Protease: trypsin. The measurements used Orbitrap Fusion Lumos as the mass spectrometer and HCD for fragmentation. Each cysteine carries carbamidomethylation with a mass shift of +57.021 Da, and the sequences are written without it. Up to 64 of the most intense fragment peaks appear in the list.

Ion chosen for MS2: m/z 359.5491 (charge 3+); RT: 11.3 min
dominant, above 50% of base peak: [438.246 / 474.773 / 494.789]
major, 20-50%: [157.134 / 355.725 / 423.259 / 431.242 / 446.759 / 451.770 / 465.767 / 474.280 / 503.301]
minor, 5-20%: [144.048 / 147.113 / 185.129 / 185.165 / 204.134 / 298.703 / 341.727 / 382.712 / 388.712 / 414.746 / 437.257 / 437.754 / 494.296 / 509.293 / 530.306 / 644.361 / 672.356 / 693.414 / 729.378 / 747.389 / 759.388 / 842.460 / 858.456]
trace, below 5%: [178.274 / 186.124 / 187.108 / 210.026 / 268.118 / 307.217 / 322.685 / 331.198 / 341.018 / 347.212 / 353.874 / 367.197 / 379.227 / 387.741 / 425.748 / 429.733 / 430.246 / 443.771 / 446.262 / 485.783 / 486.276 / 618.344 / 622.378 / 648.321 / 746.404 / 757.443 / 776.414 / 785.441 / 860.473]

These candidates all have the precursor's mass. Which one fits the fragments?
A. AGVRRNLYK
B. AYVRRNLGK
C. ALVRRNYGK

ALVRRNYGK, choice C.

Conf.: 0.99
Fragment ions: 147.113: y1 | 204.134: y2 | 367.197: y3 | 446.759: y7 2+ | 503.301: y8 2+ | 185.129: b2 | 298.703: b5 2+ | 355.725: b6 2+ | 437.257: b7 2+ | 465.767: b8 2+ | 186.124: y2-H2O | 187.108: y2-NH3 | 776.414: y6-NH3 | 388.712: y6-NH3 2+ | 438.246: y7-NH3 2+ | 494.789: y8-NH3 2+ | 693.414: b6-NH3 | 347.212: b6-NH3 2+ | 157.134: a2 | 353.874: prec-NH3 3+